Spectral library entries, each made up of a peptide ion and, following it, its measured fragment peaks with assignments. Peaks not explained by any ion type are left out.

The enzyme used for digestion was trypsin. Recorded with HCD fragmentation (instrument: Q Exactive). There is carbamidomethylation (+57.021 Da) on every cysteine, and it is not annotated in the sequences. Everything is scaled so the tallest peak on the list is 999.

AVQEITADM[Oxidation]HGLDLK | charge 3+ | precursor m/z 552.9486
  129.102	630 <y1-H2O>
  130.086	250 <y1-NH3>
  143.118	999 <a2>
  147.113	400 <y1>
  171.112	431 <b2>
  260.196	617 <y2>
  299.171	124 <b3>
  508.241	129 <y9 2+>
  558.771	215 <y10 2+>
  615.311	113 <y11 2+>
  735.352	195 <y13-NH3 2+>
  1116.526	121 <y10>
ID confidence: 0.99

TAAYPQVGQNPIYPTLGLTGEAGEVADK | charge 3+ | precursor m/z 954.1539
  199.108	151 <int(PT)>
  226.119	115 <b3-H2O>
  244.129	493 <b3>
  262.140	103 <y2>
  325.187	197 <int(PQV)>
  333.176	185 <y3>
  344.160	91 <int(YPT-H2O)>
  362.170	97 <int(YPT)>
  369.214	155 <int(PTLG)>
  379.198	216 <a4>
  407.192	296 <b4>
  432.245	157 <y4>
  510.268	126 <int(PQVGQ)>
  618.309	251 <y6>
  624.310	327 <int(PQVGQN)>
  632.302	84 <b6>
  689.348	232 <y7>
  720.371	82 <y15-H2O 2+>
  729.379	413 <y15 2+>
  731.373	299 <b7>
  810.910	237 <y16 2+>
  818.393	139 <y8>
  875.410	759 <y9>
  916.457	165 <b9>
  976.458	671 <y10>
  1013.469	85 <b10-NH3>
  1030.495	524 <b10>
  1089.543	220 <y11>
  1128.549	72 <y12-H2O>
  1146.565	999 <y12>
  1227.627	75 <y24 2+>
  1240.631	373 <b12>
  1259.651	191 <y13>
  1360.696	110 <y14>
  1386.676	95 <b13-NH3>
  1403.698	392 <b13>
  1439.740	129 <y15-H2O>
  1457.748	974 <y15>
  1620.814	267 <y16>
ID confidence: 0.99